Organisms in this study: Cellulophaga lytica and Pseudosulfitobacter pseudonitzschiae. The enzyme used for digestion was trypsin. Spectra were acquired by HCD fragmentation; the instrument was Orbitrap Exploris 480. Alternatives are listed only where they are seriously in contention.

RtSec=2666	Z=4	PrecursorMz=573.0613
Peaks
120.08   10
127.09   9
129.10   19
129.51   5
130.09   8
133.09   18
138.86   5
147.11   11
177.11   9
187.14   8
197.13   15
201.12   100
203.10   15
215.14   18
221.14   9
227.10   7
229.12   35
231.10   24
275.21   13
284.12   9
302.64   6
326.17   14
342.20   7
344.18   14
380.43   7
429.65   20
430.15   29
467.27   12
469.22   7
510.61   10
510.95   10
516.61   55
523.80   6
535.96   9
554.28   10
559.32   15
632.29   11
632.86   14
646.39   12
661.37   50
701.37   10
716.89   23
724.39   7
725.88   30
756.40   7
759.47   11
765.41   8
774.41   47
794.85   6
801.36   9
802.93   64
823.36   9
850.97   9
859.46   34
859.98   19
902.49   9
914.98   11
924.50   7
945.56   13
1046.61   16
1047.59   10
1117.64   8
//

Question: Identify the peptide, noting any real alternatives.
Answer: DLLTELGPEGFATWLKNEKK
Match confidence: very strong

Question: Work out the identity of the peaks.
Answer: 120.08 (immonium F); 129.10 (y1-18); 130.09 (y1-17); 147.11 (y1); 187.14 (internal LT-28); 197.13 (internal LT-18); 201.12 (a2); 203.10 (internal TE-28); 215.14 (internal LT); 227.10 (internal PE); 229.12 (b2); 231.10 (internal TE); 275.21 (y2); 284.12 (internal GPE); 326.17 (internal LTE-18); 342.20 (b3); 344.18 (internal LTE); 516.61 (y13^3+); 523.80 (y8^2+); 554.28 (b5-18); 559.32 (y9^2+); 632.86 (y10^2+); 646.39 (y5); 661.37 (y11^2+); 716.89 (y12-18^2+); 724.39 (b7-18); 725.88 (y12^2+); 759.47 (y6); 765.41 (y13-18^2+); 774.41 (y13^2+); 802.93 (y14^2+); 850.97 (y15-17^2+); 859.46 (y15^2+); 914.98 (y16-18^2+); 945.56 (y7); 1046.61 (y8); 1117.64 (y9)

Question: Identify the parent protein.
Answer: Pyruvate carboxylase (Celly_0558, F0RAK0, Cellulophaga lytica), residues 513 to 532.

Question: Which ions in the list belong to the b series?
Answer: b2 and b3.

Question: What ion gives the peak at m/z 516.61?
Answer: That peak, m/z 516.61, is y13^3+: the last 13 residues (PEGFATWLKNEKK), charge 3+.

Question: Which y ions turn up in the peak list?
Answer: y1, y2, y5, y6, y7, y8, y9, y10, y11, y12, y13, y14 and y15.